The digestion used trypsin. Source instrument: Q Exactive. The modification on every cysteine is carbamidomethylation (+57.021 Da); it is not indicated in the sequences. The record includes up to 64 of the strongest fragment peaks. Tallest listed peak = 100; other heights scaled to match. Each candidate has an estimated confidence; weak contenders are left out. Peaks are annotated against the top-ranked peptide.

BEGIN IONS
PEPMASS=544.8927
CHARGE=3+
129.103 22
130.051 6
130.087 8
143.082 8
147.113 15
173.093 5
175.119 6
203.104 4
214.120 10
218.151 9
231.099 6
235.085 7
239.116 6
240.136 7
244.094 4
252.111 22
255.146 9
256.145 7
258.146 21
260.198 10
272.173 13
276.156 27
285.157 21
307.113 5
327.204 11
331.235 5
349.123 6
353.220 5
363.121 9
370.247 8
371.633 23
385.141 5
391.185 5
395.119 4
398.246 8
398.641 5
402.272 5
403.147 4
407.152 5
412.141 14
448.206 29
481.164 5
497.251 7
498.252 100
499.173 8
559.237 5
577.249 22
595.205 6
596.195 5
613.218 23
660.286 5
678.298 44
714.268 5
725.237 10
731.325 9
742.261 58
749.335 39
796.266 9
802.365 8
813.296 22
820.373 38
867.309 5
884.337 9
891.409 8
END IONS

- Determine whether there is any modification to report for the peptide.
  No, none to report.

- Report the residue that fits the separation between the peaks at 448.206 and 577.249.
  The spacing comes out at 129.043. That corresponds to glutamate (E), residue mass 129.043.

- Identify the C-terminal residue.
  The residue is lysine (K).

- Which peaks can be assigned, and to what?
  147.113  y1 +K
276.156  y2 +E
391.185  y3 +D
448.206  y4 +G
577.249  y5 +E
678.298  y6 +T
749.335  y7 +A
820.373  y8 +A
891.409  y9 +A
252.111  b2 +NH
412.141  b3 +C
499.173  b4 +S
613.218  b5 +N
307.113  b5(2+)
742.261  b6 +E
371.633  b6(2+)
813.296  b7 +A
407.152  b7(2+)
884.337  b8 +A
129.103  y1-H2O
130.087  y1-NH3
258.146  y2-H2O
559.237  y5-H2O
660.286  y6-H2O
731.325  y7-H2O
802.365  y8-H2O
235.085  b2-NH3
395.119  b3-NH3
481.164  b4-H2O
595.205  b5-H2O
596.195  b5-NH3
725.237  b6-NH3
363.121  b6-NH3(2+)
796.266  b7-NH3
398.641  b7-NH3(2+)
867.309  b8-NH3
714.268  a6
143.082  internal-AA
173.093  internal-AT
203.104  internal-TE-CO
214.120  internal-AAA
231.099  internal-TE
244.094  internal-NE
403.147  internal-TEGD

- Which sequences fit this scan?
  NHCSNEAAATEGDEK (0.99)

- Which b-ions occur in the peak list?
  b2, b3, b4, b5, b6, b7 and b8.

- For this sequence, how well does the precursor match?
  The deviation from the calculated m/z of 544.8900 is +5.0 ppm.

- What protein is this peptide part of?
  Protein CLMP1 (CLMP1, O48802), residues 732 to 746 (other genes whose proteins hold it: 1).

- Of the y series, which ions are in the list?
  y1, y2, y3, y4, y5, y6, y7, y8 and y9.